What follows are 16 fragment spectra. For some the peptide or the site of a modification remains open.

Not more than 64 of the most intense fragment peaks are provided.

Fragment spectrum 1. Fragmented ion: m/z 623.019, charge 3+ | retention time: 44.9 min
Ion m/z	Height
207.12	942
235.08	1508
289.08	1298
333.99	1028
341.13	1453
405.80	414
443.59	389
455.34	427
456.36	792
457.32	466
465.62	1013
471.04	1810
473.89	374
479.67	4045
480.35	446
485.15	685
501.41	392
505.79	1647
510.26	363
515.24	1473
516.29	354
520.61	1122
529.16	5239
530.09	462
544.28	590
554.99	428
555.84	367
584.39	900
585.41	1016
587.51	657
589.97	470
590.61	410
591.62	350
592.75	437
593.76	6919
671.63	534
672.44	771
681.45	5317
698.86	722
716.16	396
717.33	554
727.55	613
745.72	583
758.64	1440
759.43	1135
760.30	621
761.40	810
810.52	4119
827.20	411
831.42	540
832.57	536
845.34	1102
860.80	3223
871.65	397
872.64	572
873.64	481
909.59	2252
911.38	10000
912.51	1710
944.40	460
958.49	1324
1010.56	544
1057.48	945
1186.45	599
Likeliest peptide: (cam)-KM(ox)GLVDQLVEPLGPGIK (prob. 55%); K(cam)M(ox)GLVDQLVEPLGPGIK (prob. 5%); something else (prob. 40%)
Peaks accounted for (best match): 341.13 y7 2+, 405.80 y8 2+, 455.34 y9 2+, 471.04 y5 or b8-H2O 2+, 479.67 b8 2+, 485.15 b4-H2O, 520.61 b9-H2O 2+ or b9-NH3 2+, 529.16 b9 2+, 584.39 y6, 593.76 b10 2+, 681.45 y7, 698.86 b12 2+, 717.33 b6, 727.55 b13 2+, 810.52 y8, 845.34 b7, 860.80 b16 2+, 909.59 y9, 958.49 b8, 1057.48 b9, 1186.45 b10

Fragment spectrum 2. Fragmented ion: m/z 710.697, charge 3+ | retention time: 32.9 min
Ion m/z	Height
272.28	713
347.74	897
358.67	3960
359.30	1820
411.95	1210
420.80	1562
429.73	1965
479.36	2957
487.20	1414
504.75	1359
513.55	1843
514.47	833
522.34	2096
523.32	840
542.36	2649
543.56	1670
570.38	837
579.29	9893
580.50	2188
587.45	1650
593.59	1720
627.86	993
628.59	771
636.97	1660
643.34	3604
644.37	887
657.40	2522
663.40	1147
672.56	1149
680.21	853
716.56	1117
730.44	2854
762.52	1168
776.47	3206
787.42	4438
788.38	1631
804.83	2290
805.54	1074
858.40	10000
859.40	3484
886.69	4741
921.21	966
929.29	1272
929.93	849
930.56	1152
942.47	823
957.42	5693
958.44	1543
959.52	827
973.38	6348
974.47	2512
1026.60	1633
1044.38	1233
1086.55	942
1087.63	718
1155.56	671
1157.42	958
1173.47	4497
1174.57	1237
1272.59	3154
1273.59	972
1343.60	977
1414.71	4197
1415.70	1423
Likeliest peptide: (cam)-RISQTSQVSIDAAHGYSPR (prob. 75%); something else (prob. 25%)
Peaks accounted for: 272.28 y2, 358.67 y6 2+, 359.30 y3, 429.73 b7 2+ or y8 2+, 479.36 b8 2+, 487.20 y9 2+, 522.34 y4, 523.32 y4 iso1, 542.36 b4, 570.38 b10-H2O 2+, 579.29 y5, 587.45 y11 2+, 627.86 b11-H2O 2+ or y12-H2O 2+, 636.97 y12 2+ or b11 2+, 643.34 b5, 644.37 b5 iso1, 663.40 b12-H2O 2+, 672.56 b12 2+, 716.56 y6, 730.44 b6, 776.47 b14 2+, 787.42 y7, 788.38 y7 iso1, 804.83 b15 2+, 858.40 y8 or b7, 886.69 b16 2+, 929.93 b17 2+, 957.42 b8, 958.44 b8 iso1, 973.38 y9, 974.47 y9 iso1, 1044.38 b9, 1086.55 y10, 1087.63 y10 iso1, 1155.56 y11-H2O, 1157.42 b10, 1173.47 y11, 1174.57 y11 iso1, 1272.59 y12 or b11, 1343.60 b12, 1414.71 b13, 1415.70 b13 iso1

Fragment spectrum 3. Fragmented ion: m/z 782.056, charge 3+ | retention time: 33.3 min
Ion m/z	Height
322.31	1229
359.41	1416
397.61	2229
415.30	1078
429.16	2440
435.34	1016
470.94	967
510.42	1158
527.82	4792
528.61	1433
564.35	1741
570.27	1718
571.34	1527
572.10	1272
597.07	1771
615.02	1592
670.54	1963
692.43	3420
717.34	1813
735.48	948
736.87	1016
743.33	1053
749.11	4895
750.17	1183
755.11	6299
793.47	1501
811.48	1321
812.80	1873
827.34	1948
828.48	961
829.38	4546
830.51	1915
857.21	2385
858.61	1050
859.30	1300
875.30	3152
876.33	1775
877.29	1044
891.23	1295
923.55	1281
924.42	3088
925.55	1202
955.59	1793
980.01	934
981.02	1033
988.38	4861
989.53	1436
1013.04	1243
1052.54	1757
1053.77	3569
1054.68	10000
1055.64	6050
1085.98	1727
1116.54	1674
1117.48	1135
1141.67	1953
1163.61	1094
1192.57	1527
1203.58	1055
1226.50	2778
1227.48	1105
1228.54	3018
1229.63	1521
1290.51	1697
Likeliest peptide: (cam)-IRENM(ox)ASLQSSPQHQELFR (prob. 70%); something else (prob. 30%)
Peaks accounted for: 322.31 y2, 359.41 b5 2+, 415.30 y6 2+, 435.34 y3, 527.82 y8 2+, 564.35 y4, 570.27 b4, 615.02 y10 2+, 692.43 y5, 717.34 b5, 735.48 y12 2+, 811.48 y6-H2O, 827.34 b14 2+, 829.38 y6, 830.51 y6 iso1, 875.30 b7, 876.33 b7 iso1, 891.23 b15 2+, 955.59 b16 2+, 988.38 b8, 989.53 b8 iso1, 1054.68 y8, 1055.64 y8 iso1, 1085.98 b18 2+, 1116.54 b9, 1117.48 b9 iso1, 1141.67 y9, 1203.58 b10, 1228.54 y10, 1229.63 y10 iso1, 1290.51 b11

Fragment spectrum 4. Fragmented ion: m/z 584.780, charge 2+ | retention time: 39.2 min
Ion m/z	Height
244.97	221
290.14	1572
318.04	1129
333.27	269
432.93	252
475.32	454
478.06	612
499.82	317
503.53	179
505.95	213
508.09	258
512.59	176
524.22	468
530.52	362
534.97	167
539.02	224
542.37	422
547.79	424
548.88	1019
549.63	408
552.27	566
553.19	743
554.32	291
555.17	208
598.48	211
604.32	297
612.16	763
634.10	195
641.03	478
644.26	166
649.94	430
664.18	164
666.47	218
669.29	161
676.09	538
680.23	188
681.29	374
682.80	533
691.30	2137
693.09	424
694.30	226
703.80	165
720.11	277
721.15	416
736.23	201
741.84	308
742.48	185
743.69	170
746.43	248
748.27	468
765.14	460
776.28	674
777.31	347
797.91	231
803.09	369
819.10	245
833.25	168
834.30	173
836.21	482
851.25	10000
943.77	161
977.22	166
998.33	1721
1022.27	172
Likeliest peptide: (cam)-IFC(cam)SEAAWK (prob. 80%); something else (prob. 20%)
Peaks accounted for: 290.14 a2, 318.04 b2, 478.06 b3, 604.32 y5, 676.09 b5-H2O, 691.30 y6, 765.14 b6, 836.21 b7, 851.25 y7, 998.33 y8

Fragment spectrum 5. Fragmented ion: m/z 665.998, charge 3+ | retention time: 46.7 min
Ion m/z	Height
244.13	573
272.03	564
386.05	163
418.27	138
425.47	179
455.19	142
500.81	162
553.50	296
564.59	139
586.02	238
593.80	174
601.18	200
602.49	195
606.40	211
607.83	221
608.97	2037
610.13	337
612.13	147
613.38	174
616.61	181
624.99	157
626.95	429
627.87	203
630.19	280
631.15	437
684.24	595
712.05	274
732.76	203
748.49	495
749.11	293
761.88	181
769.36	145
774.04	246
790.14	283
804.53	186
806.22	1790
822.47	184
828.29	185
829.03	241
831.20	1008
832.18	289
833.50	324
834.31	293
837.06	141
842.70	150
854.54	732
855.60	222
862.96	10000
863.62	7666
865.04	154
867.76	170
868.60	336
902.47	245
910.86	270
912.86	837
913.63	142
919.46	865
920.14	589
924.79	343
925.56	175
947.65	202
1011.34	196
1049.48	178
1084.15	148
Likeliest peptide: (cam)-TLNDELEIIEGM(ox)KFDR (prob. 65%); something else (prob. 35%)
Peaks accounted for: 244.13 a2, 630.19 b5, 748.49 y12 2+, 806.22 y13 2+, 862.96 y14 2+, 919.46 y15 2+

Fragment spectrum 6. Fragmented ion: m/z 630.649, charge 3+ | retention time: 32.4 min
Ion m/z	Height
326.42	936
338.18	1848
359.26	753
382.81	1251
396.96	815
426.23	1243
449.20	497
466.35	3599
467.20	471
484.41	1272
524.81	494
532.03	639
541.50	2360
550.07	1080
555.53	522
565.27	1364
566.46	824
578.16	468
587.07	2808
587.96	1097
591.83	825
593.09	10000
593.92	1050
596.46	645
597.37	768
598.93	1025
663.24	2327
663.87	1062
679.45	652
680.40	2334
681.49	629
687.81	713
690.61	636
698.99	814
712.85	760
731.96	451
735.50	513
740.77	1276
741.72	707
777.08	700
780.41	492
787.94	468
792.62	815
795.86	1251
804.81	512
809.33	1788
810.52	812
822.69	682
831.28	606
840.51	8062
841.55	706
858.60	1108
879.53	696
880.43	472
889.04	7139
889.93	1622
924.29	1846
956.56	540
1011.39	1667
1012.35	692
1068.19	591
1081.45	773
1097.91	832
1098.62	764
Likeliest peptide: LPAKPE(cam)VSSDEDVQYR (prob. 60%); LPAK(cam)PEVSSDEDVQYR (prob. 10%); something else (prob. 30%)
Peaks accounted for (best match): 338.18 y2, 396.96 b7 2+, 449.20 y3-NH3, 466.35 y3, 467.20 y3 iso1, 541.50 b10 2+, 550.07 y9 2+, 565.27 y4, 593.09 y15 3+, 663.24 b12 2+ or y5-NH3, 680.40 y5, 681.49 y5 iso1, 712.85 b13 2+, 740.77 y12 2+, 777.08 b14 2+, 795.86 y13-H2O 2+, 804.81 y13 2+, 809.33 y6, 810.52 y6 iso1, 840.51 y14 2+, 858.60 b15 2+, 879.53 b8, 880.43 b8 iso1, 889.04 y15 2+, 924.29 y7, 1011.39 y8, 1012.35 y8 iso1

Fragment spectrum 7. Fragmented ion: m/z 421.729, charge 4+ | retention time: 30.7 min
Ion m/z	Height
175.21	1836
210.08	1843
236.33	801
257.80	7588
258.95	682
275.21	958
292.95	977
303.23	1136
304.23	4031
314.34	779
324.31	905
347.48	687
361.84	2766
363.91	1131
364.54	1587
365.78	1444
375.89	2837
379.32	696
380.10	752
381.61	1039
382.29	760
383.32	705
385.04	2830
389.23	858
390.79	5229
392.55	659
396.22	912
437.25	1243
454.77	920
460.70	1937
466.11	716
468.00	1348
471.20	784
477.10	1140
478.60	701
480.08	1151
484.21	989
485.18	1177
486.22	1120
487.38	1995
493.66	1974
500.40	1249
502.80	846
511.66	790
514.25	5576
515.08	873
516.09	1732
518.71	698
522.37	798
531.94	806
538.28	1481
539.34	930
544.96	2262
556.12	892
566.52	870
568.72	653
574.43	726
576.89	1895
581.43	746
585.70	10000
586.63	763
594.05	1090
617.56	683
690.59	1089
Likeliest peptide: C(pam)KVNNKDLPSPIER (prob. 75%); something else (prob. 25%)
Peaks accounted for: 175.21 y1, 257.80 y4 2+, 275.21 a2, 303.23 b2, 304.23 y2, 437.25 b7 2+, 514.25 y4, 515.08 y4 iso1, 585.70 b10 2+

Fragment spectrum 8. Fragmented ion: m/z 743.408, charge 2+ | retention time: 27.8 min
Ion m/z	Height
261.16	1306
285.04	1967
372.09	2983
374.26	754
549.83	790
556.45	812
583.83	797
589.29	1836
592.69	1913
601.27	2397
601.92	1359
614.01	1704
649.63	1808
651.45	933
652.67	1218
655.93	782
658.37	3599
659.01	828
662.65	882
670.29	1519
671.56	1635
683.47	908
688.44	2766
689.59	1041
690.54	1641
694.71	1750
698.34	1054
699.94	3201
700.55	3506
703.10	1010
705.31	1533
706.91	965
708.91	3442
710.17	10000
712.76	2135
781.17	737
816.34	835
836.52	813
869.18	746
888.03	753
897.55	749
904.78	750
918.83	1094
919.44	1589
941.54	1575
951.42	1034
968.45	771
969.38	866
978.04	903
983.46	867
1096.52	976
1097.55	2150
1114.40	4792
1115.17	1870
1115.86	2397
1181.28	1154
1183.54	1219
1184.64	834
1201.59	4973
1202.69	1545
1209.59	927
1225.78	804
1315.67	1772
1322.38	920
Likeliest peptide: (cam)-INSPNSKVNTLNK (prob. 90%)
Intensity explained: 36%
Taxon: Mus musculus
Peaks accounted for: 261.16 y2, 285.04 b2, 372.09 b3, 374.26 y3, 589.29 y5, 601.27 y11 2+, 658.37 y12 2+, 670.29 b6, 688.44 y6, 689.59 y6 iso1, 816.34 y7, 897.55 b8, 983.46 a9, 1096.52 y10-H2O, 1097.55 y10-NH3, 1114.40 y10, 1201.59 y11, 1202.69 y11 iso1, 1315.67 y12

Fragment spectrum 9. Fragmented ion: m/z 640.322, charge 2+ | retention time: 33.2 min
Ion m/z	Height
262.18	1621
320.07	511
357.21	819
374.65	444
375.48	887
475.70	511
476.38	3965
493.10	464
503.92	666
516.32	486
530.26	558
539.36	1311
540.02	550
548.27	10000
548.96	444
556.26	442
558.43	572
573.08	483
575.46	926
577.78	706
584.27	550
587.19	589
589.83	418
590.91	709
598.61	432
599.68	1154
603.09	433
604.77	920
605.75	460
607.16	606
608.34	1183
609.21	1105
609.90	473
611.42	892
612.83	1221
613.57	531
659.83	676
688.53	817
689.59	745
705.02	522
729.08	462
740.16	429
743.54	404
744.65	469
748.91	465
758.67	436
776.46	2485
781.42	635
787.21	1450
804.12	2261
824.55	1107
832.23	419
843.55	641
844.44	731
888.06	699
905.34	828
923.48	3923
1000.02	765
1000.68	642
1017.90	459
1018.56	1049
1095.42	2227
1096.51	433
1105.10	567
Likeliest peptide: AID(cam)M(ox)SNVTLSR (prob. 90%)
Intensity explained: 49%
Taxon: Mus musculus
Peaks accounted for: 262.18 y2, 357.21 b3, 375.48 y3, 476.38 y4, 539.36 y9-H2O 2+, 548.27 y9 2+, 558.43 y5-NH3, 575.46 y5, 604.77 y10 2+, 776.46 y7, 905.34 b8, 923.48 y8, 1018.56 b9, 1095.42 y9, 1096.51 y9 iso1

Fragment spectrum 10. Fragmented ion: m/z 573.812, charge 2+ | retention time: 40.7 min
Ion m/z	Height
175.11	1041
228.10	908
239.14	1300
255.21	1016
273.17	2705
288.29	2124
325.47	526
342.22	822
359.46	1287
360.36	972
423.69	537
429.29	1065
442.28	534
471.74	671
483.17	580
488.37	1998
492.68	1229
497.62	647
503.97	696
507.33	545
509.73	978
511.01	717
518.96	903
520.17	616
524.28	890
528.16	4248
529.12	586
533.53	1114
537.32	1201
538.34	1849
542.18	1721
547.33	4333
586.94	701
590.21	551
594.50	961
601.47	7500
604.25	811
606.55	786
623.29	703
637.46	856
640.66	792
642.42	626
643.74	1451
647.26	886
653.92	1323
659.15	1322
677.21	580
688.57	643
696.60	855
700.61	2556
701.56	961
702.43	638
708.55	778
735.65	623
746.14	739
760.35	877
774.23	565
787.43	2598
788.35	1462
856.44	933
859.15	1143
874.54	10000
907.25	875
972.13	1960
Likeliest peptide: (cam)-SQSSVLEAIR (prob. 70%); something else (prob. 30%)
Peaks accounted for: 175.11 y1, 255.21 b2-H2O, 273.17 b2, 288.29 y2, 342.22 b3-H2O or y3-NH3, 359.46 y3, 429.29 b4-H2O, 488.37 y4, 528.16 b5-H2O, 601.47 y5, 642.42 b6-NH3, 700.61 y6, 701.56 y6 iso1, 787.43 y7, 856.44 y8-H2O, 874.54 y8

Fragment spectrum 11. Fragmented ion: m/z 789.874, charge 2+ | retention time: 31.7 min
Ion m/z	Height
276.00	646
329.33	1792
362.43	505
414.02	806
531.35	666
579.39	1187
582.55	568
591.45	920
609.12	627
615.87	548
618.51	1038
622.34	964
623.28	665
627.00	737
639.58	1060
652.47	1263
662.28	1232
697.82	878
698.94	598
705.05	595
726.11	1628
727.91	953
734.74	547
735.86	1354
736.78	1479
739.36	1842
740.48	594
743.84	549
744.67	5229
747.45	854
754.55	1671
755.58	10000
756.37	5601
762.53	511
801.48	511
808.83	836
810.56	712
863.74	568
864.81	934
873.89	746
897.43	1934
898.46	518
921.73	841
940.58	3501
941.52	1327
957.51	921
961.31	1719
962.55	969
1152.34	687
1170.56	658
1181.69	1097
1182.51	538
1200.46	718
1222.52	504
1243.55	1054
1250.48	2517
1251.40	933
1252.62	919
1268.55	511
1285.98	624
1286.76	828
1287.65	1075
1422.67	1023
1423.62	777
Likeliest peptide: (cam)-AFSC(cam)VSAC(cam)GPRPGR (prob. 65%); something else (prob. 35%)
Peaks accounted for: 329.33 y3, 582.55 y5, 609.12 y11 2+, 622.34 b5, 639.58 y6, 652.47 y12 2+, 726.11 y13 2+, 762.53 b7-H2O, 940.58 b8, 941.52 b8 iso1, 957.51 y9, 1250.48 b11, 1251.40 b11 iso1, 1286.76 y12-NH3

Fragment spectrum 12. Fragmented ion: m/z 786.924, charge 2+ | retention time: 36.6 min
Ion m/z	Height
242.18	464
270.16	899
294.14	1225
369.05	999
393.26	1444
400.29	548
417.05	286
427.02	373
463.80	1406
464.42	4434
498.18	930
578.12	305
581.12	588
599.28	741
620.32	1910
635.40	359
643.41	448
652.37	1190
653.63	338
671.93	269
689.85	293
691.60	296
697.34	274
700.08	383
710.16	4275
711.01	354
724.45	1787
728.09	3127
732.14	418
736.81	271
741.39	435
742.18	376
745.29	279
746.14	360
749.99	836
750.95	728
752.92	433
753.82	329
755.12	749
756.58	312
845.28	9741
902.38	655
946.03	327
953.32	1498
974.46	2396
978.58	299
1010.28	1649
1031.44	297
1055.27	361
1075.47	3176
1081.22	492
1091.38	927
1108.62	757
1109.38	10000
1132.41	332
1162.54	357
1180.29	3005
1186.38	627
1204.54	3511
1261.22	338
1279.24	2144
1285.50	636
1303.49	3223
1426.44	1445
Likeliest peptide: (cam)-VLVETEGPAGVAVM(ox)K (prob. 75%); something else (prob. 25%)
Peaks accounted for: 242.18 a2, 270.16 b2, 294.14 y2, 369.05 b3, 393.26 y3, 464.42 y4, 498.18 b4, 581.12 b5-H2O, 599.28 b5, 620.32 y6, 652.37 y13 2+, 710.16 b6-H2O, 711.01 b6-H2O iso1, 728.09 b6, 845.28 y9, 953.32 b9, 974.46 y10, 1010.28 b10, 1075.47 y11, 1091.38 b11-H2O, 1109.38 b11, 1162.54 b12-H2O, 1180.29 b12, 1186.38 y12-H2O, 1204.54 y12, 1279.24 b13, 1285.50 y13-H2O, 1303.49 y13, 1426.44 b14

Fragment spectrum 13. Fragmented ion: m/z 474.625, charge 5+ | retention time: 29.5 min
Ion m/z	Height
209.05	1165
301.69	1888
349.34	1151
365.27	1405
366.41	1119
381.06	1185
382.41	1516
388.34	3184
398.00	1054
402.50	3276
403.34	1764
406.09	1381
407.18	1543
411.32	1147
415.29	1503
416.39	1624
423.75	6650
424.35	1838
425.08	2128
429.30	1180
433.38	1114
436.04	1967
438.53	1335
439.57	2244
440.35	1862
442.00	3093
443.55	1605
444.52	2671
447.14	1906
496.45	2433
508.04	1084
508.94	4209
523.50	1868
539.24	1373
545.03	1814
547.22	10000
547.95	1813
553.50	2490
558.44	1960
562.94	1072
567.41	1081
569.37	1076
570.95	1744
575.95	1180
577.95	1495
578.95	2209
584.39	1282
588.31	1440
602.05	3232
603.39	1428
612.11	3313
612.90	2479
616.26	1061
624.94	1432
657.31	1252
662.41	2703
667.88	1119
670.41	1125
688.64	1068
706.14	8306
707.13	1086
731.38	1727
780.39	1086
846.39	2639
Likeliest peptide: ASRGDDEDISTEFGH(cam)KAPSHR (prob. 55%); ASRGDDEDISTEFGHK(cam)APSHR (prob. 10%); ASRGDDEDISTEFGHKAPSH(cam)R (prob. 5%); something else (prob. 30%)
Peaks accounted for (best match): 301.69 b6 2+, 423.75 b8 2+, 442.00 y11 3+, 496.45 y4, 508.94 y13 3+, 547.22 y14 3+ or y9 2+, 567.41 y5, 602.05 b16 3+ or b6, 612.11 y10 2+, 662.41 y11 2+, 706.14 y12 2+, 731.38 b7, 846.39 b8

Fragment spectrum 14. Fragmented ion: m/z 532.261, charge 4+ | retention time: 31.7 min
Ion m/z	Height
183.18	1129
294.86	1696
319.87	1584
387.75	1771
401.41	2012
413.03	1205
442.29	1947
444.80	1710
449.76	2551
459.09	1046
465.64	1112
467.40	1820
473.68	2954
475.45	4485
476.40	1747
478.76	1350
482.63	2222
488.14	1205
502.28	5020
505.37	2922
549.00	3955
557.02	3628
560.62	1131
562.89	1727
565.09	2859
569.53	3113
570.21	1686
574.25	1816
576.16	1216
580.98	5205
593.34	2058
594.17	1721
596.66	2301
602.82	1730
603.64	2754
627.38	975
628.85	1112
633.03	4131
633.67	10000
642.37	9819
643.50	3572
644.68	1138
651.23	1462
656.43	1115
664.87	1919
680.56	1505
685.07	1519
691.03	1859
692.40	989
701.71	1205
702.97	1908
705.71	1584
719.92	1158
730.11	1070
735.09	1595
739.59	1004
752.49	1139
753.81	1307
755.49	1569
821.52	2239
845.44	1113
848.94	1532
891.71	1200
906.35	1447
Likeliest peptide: not identified

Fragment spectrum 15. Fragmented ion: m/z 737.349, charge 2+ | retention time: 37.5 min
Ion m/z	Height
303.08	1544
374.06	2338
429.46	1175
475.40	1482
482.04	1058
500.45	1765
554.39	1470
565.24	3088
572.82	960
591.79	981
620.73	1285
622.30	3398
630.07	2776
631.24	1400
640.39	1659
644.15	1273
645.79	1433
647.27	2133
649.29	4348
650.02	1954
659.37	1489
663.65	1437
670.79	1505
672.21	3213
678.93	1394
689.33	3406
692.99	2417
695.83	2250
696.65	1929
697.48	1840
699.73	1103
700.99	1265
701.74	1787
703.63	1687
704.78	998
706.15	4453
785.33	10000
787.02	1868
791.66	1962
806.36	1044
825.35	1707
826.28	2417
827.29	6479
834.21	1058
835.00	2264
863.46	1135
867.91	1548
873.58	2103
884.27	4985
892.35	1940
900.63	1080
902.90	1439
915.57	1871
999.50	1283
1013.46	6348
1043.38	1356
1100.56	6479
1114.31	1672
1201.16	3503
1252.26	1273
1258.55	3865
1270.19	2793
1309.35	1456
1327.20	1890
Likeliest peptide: ASNTSEVYFD(cam)GVK (prob. 65%); ASNTSEVYFDGVK(cam) (prob. 5%); something else (prob. 30%)
Peaks accounted for (best match): 303.08 y3, 374.06 b4, 475.40 y4, 622.30 y5, 672.21 b7-NH3, 689.33 b7, 701.74 y12 2+, 785.33 y6, 834.21 b8-H2O, 884.27 y7, 999.50 b9, 1013.46 y8, 1100.56 y9

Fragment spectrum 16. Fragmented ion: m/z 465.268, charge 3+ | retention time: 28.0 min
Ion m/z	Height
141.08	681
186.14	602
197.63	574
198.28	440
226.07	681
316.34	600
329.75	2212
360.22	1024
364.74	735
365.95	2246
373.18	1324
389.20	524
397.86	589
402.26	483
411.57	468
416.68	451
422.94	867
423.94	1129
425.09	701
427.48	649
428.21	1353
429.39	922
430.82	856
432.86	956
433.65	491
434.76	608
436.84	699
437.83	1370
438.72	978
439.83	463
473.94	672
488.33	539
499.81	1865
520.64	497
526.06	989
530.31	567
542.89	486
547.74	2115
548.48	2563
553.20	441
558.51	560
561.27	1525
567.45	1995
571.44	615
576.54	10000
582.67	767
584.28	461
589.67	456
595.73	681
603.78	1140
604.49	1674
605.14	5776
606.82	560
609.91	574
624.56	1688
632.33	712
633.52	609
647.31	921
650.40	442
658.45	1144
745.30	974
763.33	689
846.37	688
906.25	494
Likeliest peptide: no reliable match

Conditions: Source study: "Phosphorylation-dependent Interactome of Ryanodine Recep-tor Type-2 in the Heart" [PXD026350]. The sample material stems from Mus musculus. Experimental condition: material: heart ventricle lysate. Proteolysis: trypsin. The fragmentation method was CID, and the measurements were made on LTQ Orbitrap Discovery. MS2 resolution: low (0.5 m/z tolerance).